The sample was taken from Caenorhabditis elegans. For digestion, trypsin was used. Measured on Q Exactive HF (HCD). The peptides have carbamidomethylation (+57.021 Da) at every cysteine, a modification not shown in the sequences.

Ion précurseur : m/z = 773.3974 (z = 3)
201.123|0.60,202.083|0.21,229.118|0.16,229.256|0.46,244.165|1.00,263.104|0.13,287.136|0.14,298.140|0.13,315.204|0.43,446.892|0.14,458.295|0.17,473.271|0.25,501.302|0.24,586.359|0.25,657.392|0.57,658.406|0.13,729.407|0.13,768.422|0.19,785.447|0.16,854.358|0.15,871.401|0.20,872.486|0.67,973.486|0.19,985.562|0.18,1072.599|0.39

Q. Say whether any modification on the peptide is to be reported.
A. Modifications to report: none.

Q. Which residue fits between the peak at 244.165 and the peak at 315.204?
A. Gap of 71.039 observed, consistent with residue mass 71.037 for alanine (A).

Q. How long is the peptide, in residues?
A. The peptide has 22 residues.

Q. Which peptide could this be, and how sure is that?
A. {"SNQQGENLFDLSLSQALGTAPK": "good"}

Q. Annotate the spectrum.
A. int LS (201.123), b2 (202.083), int DL (229.118), y2 (244.165), int FD (263.104), int SQA (287.136), y3 (315.204), y5 (473.271), y6 (586.359), y7 (657.392), y8-NH3 (768.422), y8 (785.447), b8-NH3 (854.358), b8 (871.401), y9 (872.486), y10 (985.562), y11 (1072.599)

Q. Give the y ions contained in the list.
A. y2, y3, y5, y6, y7, y8, y9, y10 and y11.

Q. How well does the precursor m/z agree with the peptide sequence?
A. Theoretical m/z 773.3923; mass error +6.6 ppm.

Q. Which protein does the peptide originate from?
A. Coatomer subunit beta (copb-1, Q9TYL9), residues 690 to 711.

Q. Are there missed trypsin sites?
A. No.